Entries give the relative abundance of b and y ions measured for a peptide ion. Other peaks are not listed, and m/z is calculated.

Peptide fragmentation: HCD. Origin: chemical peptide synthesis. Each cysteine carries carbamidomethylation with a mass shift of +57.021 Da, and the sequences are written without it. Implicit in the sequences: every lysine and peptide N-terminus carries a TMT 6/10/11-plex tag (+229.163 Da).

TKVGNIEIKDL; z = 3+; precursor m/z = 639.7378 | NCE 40
132.102(0.020) [y1],
331.218(0.130) [b1],
344.742(0.290) [b2++],
394.276(0.140) [b3++],
422.786(0.240) [b4++],
479.808(0.950) [b5++],
480.302(0.500) [y6++],
536.350(0.340) [b6++],
600.871(1.000) [b7++],
604.387(0.470) [y3],
657.413(0.170) [b8++],
688.476(0.070) [b2],
717.471(0.290) [y4],
787.544(0.070) [b3],
793.998(0.060) [y10++],
846.513(0.250) [y5],
958.609(0.200) [b5],
959.597(0.180) [y6],
1071.693(0.050) [b6],
1073.640(0.040) [y7],
1130.662(0.120) [y8],
1200.735(0.160) [b7],
1229.730(0.040) [y9],
1313.819(0.030) [b8]

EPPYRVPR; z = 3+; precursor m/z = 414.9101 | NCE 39
136.589(0.010) [y2++],
175.119(0.220) [y1],
264.174(0.020) [y4++],
272.172(0.200) [y2],
345.706(0.020) [y5++],
359.213(0.810) [b1],
371.240(0.130) [y3],
394.232(0.110) [y6++],
436.745(0.220) [b5++],
442.759(1.000) [y7++],
456.266(0.390) [b2],
486.279(0.040) [b6++],
534.806(0.010) [b7++],
716.382(0.020) [b4],
787.457(0.020) [y6],
884.510(0.010) [y7]

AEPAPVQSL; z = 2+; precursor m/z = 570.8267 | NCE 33
132.102(0.080) [y1],
219.134(0.190) [y2],
301.207(0.020) [b1],
347.193(0.050) [y3],
430.250(0.150) [b2],
527.303(0.060) [b3],
543.314(0.040) [y5],
598.340(1.000) [b4],
695.393(0.030) [b5],
794.461(0.390) [b6],
922.520(0.150) [b7]